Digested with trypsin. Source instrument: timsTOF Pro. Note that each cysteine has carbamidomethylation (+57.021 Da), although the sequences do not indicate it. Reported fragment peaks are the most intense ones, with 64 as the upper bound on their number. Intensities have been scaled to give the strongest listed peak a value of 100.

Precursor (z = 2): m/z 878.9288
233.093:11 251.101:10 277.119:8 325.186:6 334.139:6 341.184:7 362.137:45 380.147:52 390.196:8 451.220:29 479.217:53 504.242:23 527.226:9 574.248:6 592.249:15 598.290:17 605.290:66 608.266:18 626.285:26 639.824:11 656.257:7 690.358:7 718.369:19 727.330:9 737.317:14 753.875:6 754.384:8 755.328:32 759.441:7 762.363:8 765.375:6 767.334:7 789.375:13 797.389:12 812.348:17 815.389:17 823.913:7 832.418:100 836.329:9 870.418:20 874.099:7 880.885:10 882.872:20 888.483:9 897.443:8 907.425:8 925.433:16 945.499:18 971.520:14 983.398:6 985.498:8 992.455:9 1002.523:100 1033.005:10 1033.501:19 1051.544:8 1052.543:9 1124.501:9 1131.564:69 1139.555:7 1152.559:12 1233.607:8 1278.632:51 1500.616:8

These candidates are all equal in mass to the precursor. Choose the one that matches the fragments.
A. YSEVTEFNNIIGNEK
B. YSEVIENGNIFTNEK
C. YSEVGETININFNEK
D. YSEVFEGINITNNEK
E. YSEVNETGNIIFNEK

Answer D: YSEVFEGINITNNEK. Matched b and y ions by option: 8 for A, 8 for B, 8 for C, 20 for D and 8 for E.

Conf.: very high
Assignments:
233.093: b2-H2O
251.101: b2
277.119: int(FE)
334.139: int(FEG)
362.137: b3-H2O
380.147: b3
390.196: y3
451.220: a4
479.217: b4
504.242: y4
598.290: a5
605.290: y5
608.266: b5-H2O
626.285: b5
639.824: y11^2
718.369: y6
727.330: a6
737.317: b6-H2O
753.875: y13^2
755.328: b6
797.389: y14^2
812.348: b7
815.389: y7-NH3
832.418: y7
870.418: precursor-NH3^2
897.443: a8
907.425: b8-H2O
925.433: b8
945.499: y8
985.498: y9-NH3
1002.523: y9
1131.564: y10
1152.559: b10
1278.632: y11